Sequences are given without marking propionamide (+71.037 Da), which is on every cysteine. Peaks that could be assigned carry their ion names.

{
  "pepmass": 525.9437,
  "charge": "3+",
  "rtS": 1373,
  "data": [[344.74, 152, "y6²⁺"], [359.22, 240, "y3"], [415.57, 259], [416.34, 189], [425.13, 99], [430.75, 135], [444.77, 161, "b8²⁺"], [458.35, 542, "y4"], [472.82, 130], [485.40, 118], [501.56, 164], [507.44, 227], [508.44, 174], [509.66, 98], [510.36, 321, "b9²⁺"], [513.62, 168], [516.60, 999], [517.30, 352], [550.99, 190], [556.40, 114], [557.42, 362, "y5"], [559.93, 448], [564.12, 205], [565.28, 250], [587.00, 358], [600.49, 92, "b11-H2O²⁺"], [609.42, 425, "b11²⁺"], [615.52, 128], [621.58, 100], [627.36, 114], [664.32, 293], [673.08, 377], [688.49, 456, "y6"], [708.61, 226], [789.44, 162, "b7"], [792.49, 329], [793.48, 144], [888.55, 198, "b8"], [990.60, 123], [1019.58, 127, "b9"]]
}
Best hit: KTQTSNEVMVVSPR (confidence 90%)
Modifications: none | Molecular formula: C65H114N20O23S | Calculated mass: 1574.8086 Da | Mass error: +0.4 ppm | Precursor neutral mass: 1574.809 Da

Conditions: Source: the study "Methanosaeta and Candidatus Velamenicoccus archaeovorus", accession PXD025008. Experimental condition: run type: fraction series; organism: Methanosaeta and Candidatus Velamenicoccus archaeovorus (enrichment culture); material: cells; medium: methanogenic medium with limonene as carbon source; extract: 10 000 S pellet (10kS cells); fraction: gel slice 10. Proteins were subjected to digestion with trypsin. Which instrument and fragmentation? LTQ Orbitrap Velos and CID. Fragments were measured at unit resolution, so match them within 0.5 m/z.